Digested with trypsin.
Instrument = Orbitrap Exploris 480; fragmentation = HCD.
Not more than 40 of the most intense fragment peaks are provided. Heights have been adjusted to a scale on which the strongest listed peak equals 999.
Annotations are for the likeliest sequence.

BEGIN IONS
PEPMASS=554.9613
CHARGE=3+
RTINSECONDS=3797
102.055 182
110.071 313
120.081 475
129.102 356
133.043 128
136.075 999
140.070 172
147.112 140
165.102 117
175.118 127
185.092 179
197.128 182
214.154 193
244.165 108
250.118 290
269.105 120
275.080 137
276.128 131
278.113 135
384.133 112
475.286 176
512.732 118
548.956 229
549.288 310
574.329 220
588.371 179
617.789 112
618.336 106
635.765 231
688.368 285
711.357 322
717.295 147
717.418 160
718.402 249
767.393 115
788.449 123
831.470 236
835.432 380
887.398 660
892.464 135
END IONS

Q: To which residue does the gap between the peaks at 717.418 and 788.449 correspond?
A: Delta = 71.031; match: alanine (A) (residue mass 71.037).

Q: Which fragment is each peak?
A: y1+ 147.112, y4+ 475.286, y5+ 588.371, y6+ 717.418, y7+ 788.449, y11++ 618.336, y13++ 711.357, y1-H2O+ 129.102, a2+ 214.154, precursor-H2O+++ 548.956, precursor-NH3+++ 549.288, immonium E 102.055, immonium F 120.081

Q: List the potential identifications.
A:
1. QLDAGKDFAELAKEK 0.99

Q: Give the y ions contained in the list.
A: y1, y4, y5, y6, y7, y11 and y13.

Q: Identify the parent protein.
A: Parvulin-like PPIase (RL4297, Q1MB98, Rhizobium johnstonii), residues 156 to 170; the same sequence is also encoded elsewhere (other genes: 17).